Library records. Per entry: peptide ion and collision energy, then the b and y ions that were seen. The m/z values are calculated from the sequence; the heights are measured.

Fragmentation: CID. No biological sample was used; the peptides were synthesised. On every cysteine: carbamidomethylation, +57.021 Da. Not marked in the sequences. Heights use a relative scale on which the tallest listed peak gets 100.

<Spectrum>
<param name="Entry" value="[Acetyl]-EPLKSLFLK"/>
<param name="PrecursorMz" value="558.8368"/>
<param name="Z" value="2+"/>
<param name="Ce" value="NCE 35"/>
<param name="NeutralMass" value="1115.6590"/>
<mz>260.197 269.113 407.265 473.310 607.381 735.476 848.560 945.613</mz>
<intensity>1.00 1.00 1.00 100.00 5.00 7.00 2.00 4.00</intensity>
<label>"y2" "b2" "y3" "y8^2+" "y5" "y6" "y7" "y8"</label>
</Spectrum>

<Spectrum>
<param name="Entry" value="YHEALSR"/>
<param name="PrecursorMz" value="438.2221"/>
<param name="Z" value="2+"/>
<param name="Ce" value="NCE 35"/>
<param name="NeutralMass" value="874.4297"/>
<mz>175.119 262.151 301.130 356.690 375.235 430.172 446.272 501.209 575.315 614.293 701.325 712.374</mz>
<intensity>4.00 3.00 71.00 62.01 5.00 40.99 16.00 4.00 100.00 4.00 2.00 2.00</intensity>
<label>"y1" "y2" "b2" "y6^2+" "y3" "b3" "y4" "b4" "y5" "b5" "b6" "y6"</label>
</Spectrum>

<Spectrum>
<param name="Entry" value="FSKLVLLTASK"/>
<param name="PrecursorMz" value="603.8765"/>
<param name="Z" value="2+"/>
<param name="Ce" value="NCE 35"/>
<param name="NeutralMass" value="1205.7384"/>
<mz>234.145 235.108 260.160 288.181 305.182 316.703 344.723 363.203 366.237 401.265 406.230 422.779 451.789 476.287 487.308 519.314 530.824 575.355 632.398 688.439 731.466 801.523 844.550 902.571 972.645 973.608 1059.677 1060.640</mz>
<intensity>8.00 6.00 2.00 5.00 7.00 2.00 8.00 14.00 1.00 6.00 23.00 3.00 3.00 42.99 77.98 24.00 34.01 58.98 64.99 20.00 100.00 18.01 87.99 7.00 9.00 7.00 5.00 10.00</intensity>
<label>"y2" "b2" "y5^2+" "b5^2+" "y3" "y6^2+" "b6^2+" "b3" "y7^2+" "b7^2+" "y4" "y8^2+" "b8^2+" "b4" "b9^2+" "y5" "b10^2+" "b5" "y6" "b6" "y7" "b7" "y8" "b8" "y9" "b9" "y10" "b10"</label>
</Spectrum>

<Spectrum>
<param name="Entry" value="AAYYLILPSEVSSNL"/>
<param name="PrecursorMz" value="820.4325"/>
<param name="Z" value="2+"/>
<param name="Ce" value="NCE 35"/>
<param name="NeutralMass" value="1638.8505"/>
<mz>420.209 469.208 582.292 695.376 808.460 832.405 945.489 1058.573 1171.657 1220.656 1334.720</mz>
<intensity>2.00 2.00 13.00 75.98 52.00 66.02 100.00 6.00 5.00 3.00 2.00</intensity>
<label>"y4" "b4" "b5" "b6" "b7" "y8" "y9" "y10" "y11" "b11" "y12"</label>
</Spectrum>

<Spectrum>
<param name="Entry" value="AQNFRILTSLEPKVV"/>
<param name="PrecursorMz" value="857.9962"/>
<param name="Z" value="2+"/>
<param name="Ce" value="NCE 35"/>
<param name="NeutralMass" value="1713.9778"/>
<mz>442.302 571.345 617.315 627.893 637.349 684.429 685.875 730.399 749.922 758.448 771.461 799.457 822.478 843.484 872.509 944.531 1031.563 1144.647 1273.690</mz>
<intensity>24.00 2.00 2.00 11.00 2.00 10.00 2.00 3.00 5.00 2.00 5.00 95.02 5.00 7.00 3.00 6.00 4.00 16.00 100.00</intensity>
<label>"y4" "y5" "b5" "y11^2+" "b11^2+" "y6" "b12^2+" "b6" "b13^2+" "y13^2+" "y7" "b14^2+" "y14^2+" "b7" "y8" "b8" "b9" "b10" "b11"</label>
</Spectrum>

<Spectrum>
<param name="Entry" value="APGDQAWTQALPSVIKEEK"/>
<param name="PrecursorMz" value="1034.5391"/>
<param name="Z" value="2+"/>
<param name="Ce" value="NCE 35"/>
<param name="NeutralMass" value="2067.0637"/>
<mz>341.146 405.198 469.204 521.811 533.293 540.241 646.377 671.882 726.321 745.445 764.922 800.441 827.368 832.477 864.470 896.965 921.983 929.530 950.494 955.427 961.486 999.021 1026.464 1042.614 1113.651 1139.548 1236.601 1241.710 1323.633 1342.758 1422.701 1528.837 1535.785 1599.874 1663.880 1727.933 1792.923</mz>
<intensity>3.00 3.00 6.00 2.00 10.00 4.00 11.00 3.00 8.00 3.00 3.00 2.00 4.00 5.00 25.00 9.00 9.00 100.00 35.01 11.00 15.00 15.00 8.00 10.00 24.00 30.00 2.00 18.99 2.00 31.01 4.00 16.00 7.00 6.00 2.00 3.00 2.00</intensity>
<label>"b4" "y3" "b5" "y9^2+" "y4" "b6" "y5" "y12^2+" "b7" "y6" "y13^2+" "y14^2+" "b8" "y7" "y15^2+" "b17^2+" "y16^2+" "y8" "y17^2+" "b9" "b18^2+" "y18^2+" "b10" "y9" "y10" "b11" "b12" "y11" "b13" "y12" "b14" "y13" "b15" "y14" "b16" "y15" "b17"</label>
</Spectrum>

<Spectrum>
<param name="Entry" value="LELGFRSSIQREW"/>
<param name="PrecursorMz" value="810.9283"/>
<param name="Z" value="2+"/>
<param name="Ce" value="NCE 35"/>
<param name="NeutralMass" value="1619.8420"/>
<mz>243.134 490.241 531.278 566.311 604.812 618.299 633.323 644.362 689.865 708.883 716.409 731.383 754.386 803.441 818.416 890.473 905.448 1003.557 1131.616</mz>
<intensity>1.85 5.55 3.70 1.85 3.70 7.41 5.55 16.66 100.00 55.57 12.96 9.26 7.41 11.11 7.41 7.41 27.78 14.82 14.82</intensity>
<label>"b2" "y3" "y8^2+" "b10^2+" "y9^2+" "y4" "y10^2+" "b11^2+" "y11^2+" "b12^2+" "b6" "y5" "y12^2+" "b7" "y6" "b8" "y7" "b9" "b10"</label>
</Spectrum>

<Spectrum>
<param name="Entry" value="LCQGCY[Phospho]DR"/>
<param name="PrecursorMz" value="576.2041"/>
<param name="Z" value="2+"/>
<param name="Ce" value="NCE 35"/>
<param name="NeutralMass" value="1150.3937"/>
<mz>175.119 274.122 290.146 347.107 402.181 439.647 459.202 519.662 533.176 619.233 693.206 750.228 862.262 878.286 977.289</mz>
<intensity>3.00 50.98 5.00 2.00 18.01 13.00 5.00 79.98 15.00 2.00 14.00 100.00 33.01 5.00 6.00</intensity>
<label>"y1" "b2" "y2" "y4^2+" "b3" "y6^2+" "b4" "y7^2+" "y3" "b5" "y4" "y5" "b6" "y6" "b7"</label>
</Spectrum>

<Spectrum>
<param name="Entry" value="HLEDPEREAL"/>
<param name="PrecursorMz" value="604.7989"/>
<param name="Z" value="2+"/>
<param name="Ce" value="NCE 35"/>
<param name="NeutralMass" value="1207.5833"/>
<mz>251.150 357.693 380.193 439.212 488.283 495.220 503.733 539.252 714.378 721.315 829.405 958.448 1071.532</mz>
<intensity>31.01 2.00 4.00 2.00 5.00 66.02 7.00 30.00 100.00 3.00 18.01 56.98 16.00</intensity>
<label>"b2" "y6^2+" "b3" "b7^2+" "y4" "b4" "b8^2+" "b9^2+" "y6" "b6" "y7" "y8" "y9"</label>
</Spectrum>

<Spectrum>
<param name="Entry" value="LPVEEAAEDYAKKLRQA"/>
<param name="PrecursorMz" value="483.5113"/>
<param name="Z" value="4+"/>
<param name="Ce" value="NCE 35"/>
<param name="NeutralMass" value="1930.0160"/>
<mz>211.144 310.213 326.535 364.877 372.248 407.767 431.570 439.255 455.249 489.298 541.278 546.812 568.298 571.977 574.300 606.651 611.333 614.663 615.394 639.335 646.852 682.370 710.372 746.891 811.413</mz>
<intensity>2.00 1.00 4.00 7.00 2.00 5.00 17.00 4.00 66.99 3.00 2.00 30.00 12.00 1.00 31.01 100.00 31.01 2.00 3.00 16.00 17.00 7.00 5.00 7.00 6.00</intensity>
<label>"b2" "b3" "y8^3+" "y9^3+" "y6^2+" "y7^2+" "y11^3+" "b4" "y12^3+" "y8^2+" "y14^3+" "y9^2+" "b5" "b15^3+" "y15^3+" "y16^3+" "y10^2+" "b16^3+" "y5" "b6" "y11^2+" "y12^2+" "b7" "y13^2+" "y14^2+"</label>
</Spectrum>

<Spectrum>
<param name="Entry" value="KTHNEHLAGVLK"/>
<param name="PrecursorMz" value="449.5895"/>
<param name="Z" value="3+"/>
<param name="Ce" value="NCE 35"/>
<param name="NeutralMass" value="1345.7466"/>
<mz>147.113 230.150 244.166 260.197 300.708 305.651 359.265 367.209 369.237 374.180 416.287 430.722 433.758 466.241 481.252 487.324 490.780 494.752 544.286 559.309 600.408 609.833 610.294 737.467 747.353 866.509 980.552</mz>
<intensity>10.67 2.67 2.67 5.33 1.33 2.67 1.33 2.67 13.33 16.00 22.67 30.66 6.67 8.00 2.67 29.32 8.00 22.67 30.66 58.64 43.99 100.00 57.32 2.67 2.67 1.33 2.67</intensity>
<label>"y1" "b2" "y5^2+" "y2" "y6^2+" "b5^2+" "y3" "b3" "y7^2+" "b6^2+" "y4" "b7^2+" "y8^2+" "b8^2+" "b4" "y5" "y9^2+" "b9^2+" "b10^2+" "y10^2+" "y6" "y11^2+" "b5" "y7" "b6" "y8" "y9"</label>
</Spectrum>

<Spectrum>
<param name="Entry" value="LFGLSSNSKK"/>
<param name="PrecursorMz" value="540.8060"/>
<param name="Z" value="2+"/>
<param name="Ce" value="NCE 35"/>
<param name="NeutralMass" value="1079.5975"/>
<mz>261.160 275.208 318.181 325.677 362.240 382.219 410.730 431.265 467.753 476.283 484.264 518.297 563.315 650.347 763.431 820.452 934.499 967.521</mz>
<intensity>20.00 2.00 32.01 1.00 2.00 1.00 46.00 6.00 2.00 4.00 56.98 5.00 12.00 56.98 8.00 100.00 7.00 5.00</intensity>
<label>"b2" "y2" "b3" "y6^2+" "y3" "y7^2+" "y8^2+" "b4" "b9^2+" "y4" "y9^2+" "b5" "y5" "y6" "y7" "y8" "b9" "y9"</label>
</Spectrum>